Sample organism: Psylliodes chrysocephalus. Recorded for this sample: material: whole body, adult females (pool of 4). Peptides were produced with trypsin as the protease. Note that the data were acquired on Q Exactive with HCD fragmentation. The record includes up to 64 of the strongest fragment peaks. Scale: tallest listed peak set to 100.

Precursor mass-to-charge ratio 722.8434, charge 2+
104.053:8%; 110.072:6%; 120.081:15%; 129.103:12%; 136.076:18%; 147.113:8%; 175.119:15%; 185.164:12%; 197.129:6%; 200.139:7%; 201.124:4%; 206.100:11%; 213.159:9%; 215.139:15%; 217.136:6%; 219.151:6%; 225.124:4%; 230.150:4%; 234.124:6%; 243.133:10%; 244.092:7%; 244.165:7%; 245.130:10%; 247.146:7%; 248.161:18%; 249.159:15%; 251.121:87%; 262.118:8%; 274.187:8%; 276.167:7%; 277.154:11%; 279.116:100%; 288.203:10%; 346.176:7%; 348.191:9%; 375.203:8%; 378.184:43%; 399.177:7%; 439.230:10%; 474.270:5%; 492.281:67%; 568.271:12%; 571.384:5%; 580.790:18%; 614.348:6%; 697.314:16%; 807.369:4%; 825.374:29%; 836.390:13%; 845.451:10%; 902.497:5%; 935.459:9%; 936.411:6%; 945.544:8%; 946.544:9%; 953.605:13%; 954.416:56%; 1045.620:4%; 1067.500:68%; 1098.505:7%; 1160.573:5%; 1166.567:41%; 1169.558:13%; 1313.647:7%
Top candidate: MFVLEQEEYTR (99%)
Modified residues: none
Molecular formula: C64H97N15O21S
Theoretical neutral mass: 1443.6704 Da
Error: +1.3 ppm
Intensity explained: 61%
Cleavages seen: 10 of 10
Termini: one end was not made by the enzyme
Residues the ladder does not order: none
Peak identities:
104.053:8% = imm(M); 110.072:6% = unknown; 120.081:15% = imm(F); 129.103:12% = unknown; 136.076:18% = imm(Y); 147.113:8% = unknown; 175.119:15% = y1; 185.164:12% = int VL-CO; 197.129:6% = unknown; 200.139:7% = unknown; 201.124:4% = unknown; 206.100:11% = unknown; 213.159:9% = int VL; 215.139:15% = int LE-CO; 217.136:6% = unknown; 219.151:6% = int FV-CO; 225.124:4% = int LE-H2O; 230.150:4% = unknown; 234.124:6% = unknown; 243.133:10% = int LE; 244.092:7% = unknown; 244.165:7% = unknown; 245.130:10% = unknown; 247.146:7% = int FV; 248.161:18% = unknown; 249.159:15% = unknown; 251.121:87% = a2; 262.118:8% = unknown; 274.187:8% = unknown; 276.167:7% = y2; 277.154:11% = unknown; 279.116:100% = b2; 288.203:10% = unknown; 346.176:7% = unknown; 348.191:9% = unknown; 375.203:8% = unknown; 378.184:43% = b3; 399.177:7% = unknown; 439.230:10% = y3; 474.270:5% = unknown; 492.281:67% = unknown; 568.271:12% = y4; 571.384:5% = unknown; 580.790:18% = unknown; 614.348:6% = unknown; 697.314:16% = y5; 807.369:4% = y6-H2O; 825.374:29% = y6; 836.390:13% = unknown; 845.451:10% = unknown; 902.497:5% = unknown; 935.459:9% = unknown; 936.411:6% = y7-H2O; 945.544:8% = unknown; 946.544:9% = unknown; 953.605:13% = unknown; 954.416:56% = y7; 1045.620:4% = unknown; 1067.500:68% = y8; 1098.505:7% = unknown; 1160.573:5% = unknown; 1166.567:41% = y9; 1169.558:13% = unknown; 1313.647:7% = y10